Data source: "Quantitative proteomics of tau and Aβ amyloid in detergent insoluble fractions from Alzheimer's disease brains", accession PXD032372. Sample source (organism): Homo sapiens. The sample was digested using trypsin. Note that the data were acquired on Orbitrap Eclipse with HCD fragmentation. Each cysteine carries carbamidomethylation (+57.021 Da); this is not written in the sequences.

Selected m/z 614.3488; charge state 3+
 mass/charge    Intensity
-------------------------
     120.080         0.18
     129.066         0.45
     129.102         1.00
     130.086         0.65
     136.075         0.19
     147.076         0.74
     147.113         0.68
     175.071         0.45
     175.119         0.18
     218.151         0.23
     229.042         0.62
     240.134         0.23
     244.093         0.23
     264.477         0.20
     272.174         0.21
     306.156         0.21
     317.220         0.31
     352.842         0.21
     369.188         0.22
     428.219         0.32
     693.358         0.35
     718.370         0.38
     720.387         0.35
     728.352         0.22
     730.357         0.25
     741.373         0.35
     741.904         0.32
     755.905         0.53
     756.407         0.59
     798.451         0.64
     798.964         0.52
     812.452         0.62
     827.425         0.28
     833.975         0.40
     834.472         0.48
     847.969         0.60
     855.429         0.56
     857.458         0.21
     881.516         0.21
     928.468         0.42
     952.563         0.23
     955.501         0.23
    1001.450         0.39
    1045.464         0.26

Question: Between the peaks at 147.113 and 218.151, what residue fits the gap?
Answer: With a residue mass of 71.037, alanine (A) matches the gap of 71.038.

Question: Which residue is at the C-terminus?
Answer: It is lysine (K).

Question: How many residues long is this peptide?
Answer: Residues: 17.

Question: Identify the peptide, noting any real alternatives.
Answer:
#1 [-17.0265]-QTRPVQPVAPRPEALAK: very strong

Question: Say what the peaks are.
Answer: 129.102 y1-H2O, 147.113 y1, 130.086 y1-NH3, 812.452 b15++, 847.969 b16++, 756.407 b14++ isotope, 755.905 b14++, 693.358 b6, 720.387 b13++, 952.563 y9, 218.151 y2, 369.188 b3, 881.516 y8